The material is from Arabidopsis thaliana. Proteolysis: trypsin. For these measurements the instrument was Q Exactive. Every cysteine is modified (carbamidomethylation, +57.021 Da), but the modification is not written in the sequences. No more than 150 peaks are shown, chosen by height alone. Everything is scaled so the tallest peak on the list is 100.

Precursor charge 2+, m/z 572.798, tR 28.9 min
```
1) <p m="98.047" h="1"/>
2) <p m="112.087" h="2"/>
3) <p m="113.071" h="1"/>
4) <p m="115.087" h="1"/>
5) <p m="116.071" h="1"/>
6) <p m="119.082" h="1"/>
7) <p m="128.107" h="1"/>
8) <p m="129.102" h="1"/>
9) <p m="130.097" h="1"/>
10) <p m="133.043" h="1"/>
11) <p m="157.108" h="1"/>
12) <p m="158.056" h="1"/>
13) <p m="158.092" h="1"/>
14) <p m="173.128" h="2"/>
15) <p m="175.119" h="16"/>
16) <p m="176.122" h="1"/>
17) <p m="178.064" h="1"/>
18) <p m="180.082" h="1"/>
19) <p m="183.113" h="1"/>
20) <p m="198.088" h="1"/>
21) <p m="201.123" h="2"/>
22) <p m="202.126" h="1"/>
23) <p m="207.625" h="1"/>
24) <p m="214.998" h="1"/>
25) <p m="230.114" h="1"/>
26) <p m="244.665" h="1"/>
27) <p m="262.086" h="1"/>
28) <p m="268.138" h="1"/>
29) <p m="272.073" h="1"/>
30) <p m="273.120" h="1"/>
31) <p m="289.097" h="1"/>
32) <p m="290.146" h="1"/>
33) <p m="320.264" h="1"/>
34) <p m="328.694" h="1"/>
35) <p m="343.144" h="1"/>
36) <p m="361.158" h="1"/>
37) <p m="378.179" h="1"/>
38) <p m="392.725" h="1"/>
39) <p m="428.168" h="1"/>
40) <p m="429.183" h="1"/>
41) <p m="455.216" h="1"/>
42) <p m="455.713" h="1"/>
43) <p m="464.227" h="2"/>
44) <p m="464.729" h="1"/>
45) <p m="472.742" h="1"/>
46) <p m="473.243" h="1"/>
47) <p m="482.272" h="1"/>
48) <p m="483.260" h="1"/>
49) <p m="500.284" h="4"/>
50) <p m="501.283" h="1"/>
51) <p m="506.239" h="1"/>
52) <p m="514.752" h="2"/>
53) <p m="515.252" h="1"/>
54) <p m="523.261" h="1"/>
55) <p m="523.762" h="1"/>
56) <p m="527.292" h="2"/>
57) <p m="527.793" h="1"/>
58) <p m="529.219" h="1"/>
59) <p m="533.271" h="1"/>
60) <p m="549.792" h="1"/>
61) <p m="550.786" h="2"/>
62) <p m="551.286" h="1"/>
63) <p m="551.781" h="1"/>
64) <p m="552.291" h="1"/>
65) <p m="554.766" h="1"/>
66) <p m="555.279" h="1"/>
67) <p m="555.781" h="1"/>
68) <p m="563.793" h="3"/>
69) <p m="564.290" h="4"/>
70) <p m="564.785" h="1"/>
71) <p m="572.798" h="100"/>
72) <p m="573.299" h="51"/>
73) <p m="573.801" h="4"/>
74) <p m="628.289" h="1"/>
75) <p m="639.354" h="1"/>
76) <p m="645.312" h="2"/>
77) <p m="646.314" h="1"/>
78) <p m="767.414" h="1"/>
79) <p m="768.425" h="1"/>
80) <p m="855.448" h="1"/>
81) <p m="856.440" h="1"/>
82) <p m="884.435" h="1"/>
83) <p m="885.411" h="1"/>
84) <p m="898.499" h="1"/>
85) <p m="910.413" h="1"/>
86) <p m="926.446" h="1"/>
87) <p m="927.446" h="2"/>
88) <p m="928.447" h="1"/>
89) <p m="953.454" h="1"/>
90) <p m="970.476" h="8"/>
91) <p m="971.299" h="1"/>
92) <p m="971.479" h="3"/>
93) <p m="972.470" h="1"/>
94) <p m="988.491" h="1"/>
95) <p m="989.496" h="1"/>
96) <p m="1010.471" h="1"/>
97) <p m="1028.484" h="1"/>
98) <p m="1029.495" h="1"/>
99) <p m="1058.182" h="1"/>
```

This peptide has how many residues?
Number of residues: 9.

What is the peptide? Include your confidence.
VTCQRPIDR (prob. 0.99)

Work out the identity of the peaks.
175.119 y1; 290.146 y2; 500.284 y4; 328.694 y5^2; 392.725 y6^2; 472.742 y7^2; 523.261 y8^2; 201.123 b2; 361.158 b3; 645.312 b5; 855.448 b7; 970.476 b8; 157.108 y1-H2O; 158.092 y1-NH3; 273.120 y2-NH3; 482.272 y4-H2O; 483.260 y4-NH3; 639.354 y5-NH3; 767.414 y6-NH3; 927.446 y7-NH3; 464.227 y7-NH3^2; 1028.484 y8-NH3; 514.752 y8-NH3^2; 183.113 b2-H2O; 343.144 b3-H2O; 628.289 b5-NH3; 953.454 b8-NH3; 173.128 a2; 563.793 p-H2O^2; 564.290 p-NH3^2; 572.798 p^2; 262.086 internal-TC; 289.097 internal-CQ; 112.087 immonium R-NH3; 133.043 immonium C(cam); 176.122 y1 isotope; 202.126 b2 isotope; 464.729 y7-NH3^2 isotope; 473.243 y7^2 isotope; 501.283 y4 isotope; 515.252 y8-NH3^2 isotope; 523.762 y8^2 isotope; 573.299 p^2 isotope; 573.801 p^2 2nd isotope; 646.314 b5 isotope; 928.447 y7-NH3 isotope; 971.479 b8 isotope; 1029.495 y8-NH3 isotope

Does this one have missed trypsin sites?
There are none.

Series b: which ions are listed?
b2, b3, b5, b7 and b8.